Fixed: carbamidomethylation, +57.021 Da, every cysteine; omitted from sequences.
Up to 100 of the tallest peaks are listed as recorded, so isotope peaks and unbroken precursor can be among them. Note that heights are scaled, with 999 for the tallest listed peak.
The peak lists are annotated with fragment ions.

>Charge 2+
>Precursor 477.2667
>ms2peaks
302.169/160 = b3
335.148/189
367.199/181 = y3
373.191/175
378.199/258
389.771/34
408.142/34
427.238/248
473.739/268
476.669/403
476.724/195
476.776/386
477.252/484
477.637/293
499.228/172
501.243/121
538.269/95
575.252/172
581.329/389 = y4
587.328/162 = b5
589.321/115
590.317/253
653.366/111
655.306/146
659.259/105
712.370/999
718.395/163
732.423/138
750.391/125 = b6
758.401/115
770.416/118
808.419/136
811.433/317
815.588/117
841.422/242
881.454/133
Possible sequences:
1. STLAK(+86.04)YGK - 0.85
2. STLAKYGK(+86.04) - 0.05
The site of the modification is ambiguous.
Modified residues: hydroxyisobutyrylation on K5; Calculated mass: 952.5229 Da; Explained intensity: 13%; Bond coverage: 4 of 7; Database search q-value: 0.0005; Species: Mus musculus; Residues the ladder does not order: S1-L3, G7-K8

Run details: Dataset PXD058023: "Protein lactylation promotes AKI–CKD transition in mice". The origin of the sample is Mus musculus. Recorded for this sample: material: kidney. Protease used: trypsin. MS instrument: timsTOF Pro. Multiply charged fragments may be listed at their singly charged m/z, since the data were charge-deconvoluted.